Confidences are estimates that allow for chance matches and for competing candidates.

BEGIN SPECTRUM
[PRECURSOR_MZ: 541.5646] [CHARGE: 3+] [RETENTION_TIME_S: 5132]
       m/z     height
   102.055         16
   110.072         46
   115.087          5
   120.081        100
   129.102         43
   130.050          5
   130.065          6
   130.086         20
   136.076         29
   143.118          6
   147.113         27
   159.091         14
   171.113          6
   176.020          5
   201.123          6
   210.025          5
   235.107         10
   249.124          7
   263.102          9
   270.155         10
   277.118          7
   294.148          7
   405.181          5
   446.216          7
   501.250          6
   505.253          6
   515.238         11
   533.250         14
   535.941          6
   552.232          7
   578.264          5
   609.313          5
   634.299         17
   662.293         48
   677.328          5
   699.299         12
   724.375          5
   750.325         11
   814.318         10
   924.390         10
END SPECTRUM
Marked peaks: 147.113 = y1 +K, 294.148 = y2 +M[Oxidation], 552.232 = y4 +EE, 699.299 = y5 +F, 814.318 = y6 +D, 446.216 = b4, 533.250 = b5 +S, 662.293 = b6 +E, 405.181 = b7++ +F, 924.390 = b8 +D, 129.102 = y1-H2O, 130.086 = y1-NH3, 277.118 = y2-NH3, 750.325 = y6-CH4SO, 515.238 = b5-H2O, 505.253 = a5, 634.299 = a6, 235.107 = FD-CO internal, 263.102 = FD internal, 102.055 = imm E, 120.081 = imm F
Hits:
1. RMTGSEFDFEEM[Oxidation]K (high, 99%)
Formula: C68H103N17O25S2 | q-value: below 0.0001 | Protein match: Rab GDP dissociation inhibitor beta (GDI2, P50395) | Observed mass: 1621.672 Da

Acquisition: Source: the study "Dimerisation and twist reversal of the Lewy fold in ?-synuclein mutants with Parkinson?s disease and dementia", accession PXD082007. Taxonomy: Homo sapiens. Experimental condition: material: brain; extract: sarkosyl-insoluble fraction; clinical group: Parkinson's disease; method: label-free LC-MS/MS, Q Exactive Plus. The peptides come from proteins digested with trypsin. The technique used to fragment the peptides was HCD.